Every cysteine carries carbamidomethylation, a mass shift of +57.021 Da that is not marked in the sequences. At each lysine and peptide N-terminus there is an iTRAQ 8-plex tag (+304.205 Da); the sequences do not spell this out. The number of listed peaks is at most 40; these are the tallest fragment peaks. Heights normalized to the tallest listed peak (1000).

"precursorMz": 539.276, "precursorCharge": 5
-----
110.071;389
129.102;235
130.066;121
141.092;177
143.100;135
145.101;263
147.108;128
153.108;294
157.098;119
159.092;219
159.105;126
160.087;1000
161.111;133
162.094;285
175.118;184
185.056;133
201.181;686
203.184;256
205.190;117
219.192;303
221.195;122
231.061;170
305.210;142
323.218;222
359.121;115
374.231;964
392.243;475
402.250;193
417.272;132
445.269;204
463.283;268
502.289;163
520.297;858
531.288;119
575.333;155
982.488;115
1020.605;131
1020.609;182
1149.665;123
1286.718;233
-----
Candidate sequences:
1. SAGVDDQENWHEGKENIR, probability 99%
Modifications: only the fixed ones
Elemental formula: C100[13C]14H178N34[15N]2O39
Explained intensity: 39%
Bond coverage: 9 of 17
Protein match: Cytosol aminopeptidase (Lap3, Q9CPY7)
Observed mass: 2691.344 Da
Residues the ladder does not order: V4-W10, G13-K14, N16-I17
Peak annotations: 520.297 (b3), 392.243 (b1), 110.071 (immonium H), 463.283 (b2), 1286.718 (y8), 159.092 (immonium W), 445.269 (b2-H2O), 402.250 (y3), 175.118 (y1), 1020.609 (y6), 502.289 (b3-H2O), 575.333 (y7(2+)), 305.210 (intact tag), 1149.665 (y7), 531.288 (y4), 359.121 (int. DDQ)

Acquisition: This one is from Mus musculus. Experimental condition: material: cultured fibroblast cells; time: 24 h treatment; medium: DMEM with 10% fetal bovine serum; mixed in run: normal NIH-3T3 and Ras-transformed NIH-3T3 cells treated with vehicle (DMSO), geldanamycin, PU-H71 or pochoxime A. Digest: trypsin. Spectra from TripleTOF 5600.